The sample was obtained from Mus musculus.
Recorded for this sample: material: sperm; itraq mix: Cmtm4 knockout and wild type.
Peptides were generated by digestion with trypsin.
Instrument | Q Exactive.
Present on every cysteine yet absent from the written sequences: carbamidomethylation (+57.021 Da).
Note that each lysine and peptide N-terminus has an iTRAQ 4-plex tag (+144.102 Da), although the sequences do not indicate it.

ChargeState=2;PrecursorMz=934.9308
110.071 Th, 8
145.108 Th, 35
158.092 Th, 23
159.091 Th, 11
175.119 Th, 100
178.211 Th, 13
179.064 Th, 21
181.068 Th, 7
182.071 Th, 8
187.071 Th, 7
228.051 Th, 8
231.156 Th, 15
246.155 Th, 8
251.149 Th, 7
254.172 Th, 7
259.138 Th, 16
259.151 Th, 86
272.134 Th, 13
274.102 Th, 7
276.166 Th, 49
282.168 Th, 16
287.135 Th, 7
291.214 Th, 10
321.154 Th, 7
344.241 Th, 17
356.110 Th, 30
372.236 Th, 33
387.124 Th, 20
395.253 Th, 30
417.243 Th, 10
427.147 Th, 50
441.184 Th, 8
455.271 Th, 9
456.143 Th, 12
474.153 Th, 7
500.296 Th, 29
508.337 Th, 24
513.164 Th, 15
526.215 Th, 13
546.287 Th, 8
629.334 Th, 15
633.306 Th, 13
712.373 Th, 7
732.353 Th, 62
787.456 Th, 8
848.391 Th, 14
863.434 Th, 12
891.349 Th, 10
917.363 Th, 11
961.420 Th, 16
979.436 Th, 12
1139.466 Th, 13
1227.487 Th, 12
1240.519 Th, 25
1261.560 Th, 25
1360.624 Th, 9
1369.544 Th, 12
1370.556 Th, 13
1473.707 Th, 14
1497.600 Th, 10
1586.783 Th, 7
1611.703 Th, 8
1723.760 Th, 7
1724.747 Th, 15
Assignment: NIQETCMSQTGWNR (confidence 99%)
Modifications: only the fixed ones; Formula: C73[13C]3H121N24[15N]O26S2; Intensity explained: 45%; Bond coverage: 9 of 13; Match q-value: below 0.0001; From protein: Glucose-6-phosphate 1-dehydrogenase X (G6pdx, Q00612); Location: 153-166; Organism: Mus musculus; Order not fixed by the main ion series: S8-Q9, T10-N13
Peak identities:
y1 175.119
y5 633.306
y7 848.391
y8 979.436
y9 1139.466
y10 1240.519
y11 1369.544
y12 1497.600
b1 259.151
b2 372.236
b3 500.296
b4 629.334
y1-NH3 158.092
y2-NH3 272.134
y8-H2O 961.420
b5-H2O 712.373
a1 231.156
a2 344.241
internal-QTG 287.135
immonium W 159.091
whole tag 145.108
y11 isotope 1370.556